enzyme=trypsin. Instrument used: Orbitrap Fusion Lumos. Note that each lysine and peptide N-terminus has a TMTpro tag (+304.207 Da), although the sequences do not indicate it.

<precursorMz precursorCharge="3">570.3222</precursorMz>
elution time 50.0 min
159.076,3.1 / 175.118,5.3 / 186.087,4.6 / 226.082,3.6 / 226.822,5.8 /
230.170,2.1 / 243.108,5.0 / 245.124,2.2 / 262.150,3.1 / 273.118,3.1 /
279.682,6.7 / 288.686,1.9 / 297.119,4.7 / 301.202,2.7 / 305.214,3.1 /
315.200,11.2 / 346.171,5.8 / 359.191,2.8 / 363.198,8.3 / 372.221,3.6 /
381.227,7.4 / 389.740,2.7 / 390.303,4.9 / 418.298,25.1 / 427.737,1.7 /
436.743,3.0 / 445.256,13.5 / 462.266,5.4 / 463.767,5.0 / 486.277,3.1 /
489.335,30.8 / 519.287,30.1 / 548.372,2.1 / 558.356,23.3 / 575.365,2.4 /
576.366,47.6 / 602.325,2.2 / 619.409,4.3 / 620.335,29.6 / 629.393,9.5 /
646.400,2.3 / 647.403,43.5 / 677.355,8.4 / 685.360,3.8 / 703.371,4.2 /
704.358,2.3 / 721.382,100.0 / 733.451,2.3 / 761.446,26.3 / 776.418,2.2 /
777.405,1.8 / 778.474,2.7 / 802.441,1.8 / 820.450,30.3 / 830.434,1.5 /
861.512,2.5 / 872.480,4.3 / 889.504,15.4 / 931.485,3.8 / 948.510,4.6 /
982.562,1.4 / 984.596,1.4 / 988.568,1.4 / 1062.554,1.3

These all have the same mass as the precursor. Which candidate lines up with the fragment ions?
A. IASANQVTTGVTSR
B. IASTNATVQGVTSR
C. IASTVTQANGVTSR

The answer is A. How many b and y ions does each candidate match? 17 for A, 8 for B and 9 for C.

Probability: 99%
Annotation:
159.076  int AS
175.118  y1
186.087  int AN
243.108  int NQ
245.124  y2-NH3
262.150  y2
273.118  int SAN
305.214  whole tag
346.171  y3-NH3
359.191  int VTTG
363.198  y3
390.303  a1
418.298  b1
462.266  y4
489.335  b2
519.287  y5
548.372  a3
558.356  b3-H2O
576.366  b3
602.325  y6-H2O
619.409  a4
620.335  y6
629.393  b4-H2O
647.403  b4
703.371  y7-H2O
704.358  y7-NH3
721.382  y7
733.451  a5
761.446  b5
802.441  y8-H2O
820.450  y8
861.512  a6
872.480  b6-NH3
889.504  b6
931.485  y9-NH3
948.510  y9
988.568  b7
1062.554  y10